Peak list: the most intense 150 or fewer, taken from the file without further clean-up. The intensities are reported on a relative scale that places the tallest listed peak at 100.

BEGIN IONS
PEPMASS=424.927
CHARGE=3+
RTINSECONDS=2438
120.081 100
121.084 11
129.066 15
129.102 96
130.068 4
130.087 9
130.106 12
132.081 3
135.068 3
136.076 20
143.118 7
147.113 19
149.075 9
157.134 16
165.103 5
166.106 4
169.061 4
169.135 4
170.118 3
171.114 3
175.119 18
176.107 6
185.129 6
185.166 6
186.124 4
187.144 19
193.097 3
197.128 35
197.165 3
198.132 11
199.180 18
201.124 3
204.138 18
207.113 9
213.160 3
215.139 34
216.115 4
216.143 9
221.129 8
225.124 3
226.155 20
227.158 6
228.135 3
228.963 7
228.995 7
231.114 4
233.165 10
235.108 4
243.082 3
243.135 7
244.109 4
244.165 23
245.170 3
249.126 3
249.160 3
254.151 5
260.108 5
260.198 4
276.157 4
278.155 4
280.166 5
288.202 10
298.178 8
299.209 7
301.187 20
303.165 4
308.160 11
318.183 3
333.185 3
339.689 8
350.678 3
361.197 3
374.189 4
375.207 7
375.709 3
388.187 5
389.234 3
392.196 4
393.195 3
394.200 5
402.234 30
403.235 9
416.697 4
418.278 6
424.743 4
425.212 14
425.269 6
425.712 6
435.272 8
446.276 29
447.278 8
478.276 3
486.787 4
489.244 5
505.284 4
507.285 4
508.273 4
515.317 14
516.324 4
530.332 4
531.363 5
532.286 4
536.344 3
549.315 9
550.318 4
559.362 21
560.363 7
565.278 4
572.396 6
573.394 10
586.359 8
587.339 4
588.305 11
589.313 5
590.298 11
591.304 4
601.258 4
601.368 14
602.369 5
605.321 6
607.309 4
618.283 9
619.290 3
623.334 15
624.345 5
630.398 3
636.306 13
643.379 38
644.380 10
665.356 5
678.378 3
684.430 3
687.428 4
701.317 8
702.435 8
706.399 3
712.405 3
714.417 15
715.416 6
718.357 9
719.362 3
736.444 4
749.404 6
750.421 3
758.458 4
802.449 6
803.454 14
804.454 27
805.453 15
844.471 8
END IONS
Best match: KGIFLAGAITGPK (confidence 99%)
PTMs: none
Chemical formula: C60H101N15O15
Theoretical neutral mass: 1271.7602 Da
Intensity explained: 40%
Cleavages seen: 11 of 12
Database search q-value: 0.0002
Residues whose order the peaks leave open: K1-G2
Peak annotations: Imm-F 120.081; Imm-F isotope 121.084; y1-H2O 129.102; y1-NH3 130.087; y1-H2O isotope 130.106; y1 147.113; b2 186.124; y2-H2O 226.155; y2-H2O isotope 227.158; y2 244.165; y2 isotope 245.170; y5-H2O++ 249.160; b3 299.209; y3 301.187; int GIF 318.183; y4 402.234; y4 isotope 403.235; b4 446.276; b4 isotope 447.278; y5 515.317; y5 isotope 516.324; a5 531.363; b5 559.362; b5 isotope 560.363; y6 586.359; b6 630.398; y7 643.379; y7 isotope 644.380; b7 687.428; y8 714.417; y8 isotope 715.416; b8 758.458

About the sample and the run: Experimental condition: organism: Metallosphaera javensis and Candidatus Micrarchaeota ARM-1; material: whole cells; treatment: co-culture with symbiont ARM-1. The protease used was trypsin. Instrument used: Orbitrap Exploris 480. Fragmentation used: HCD.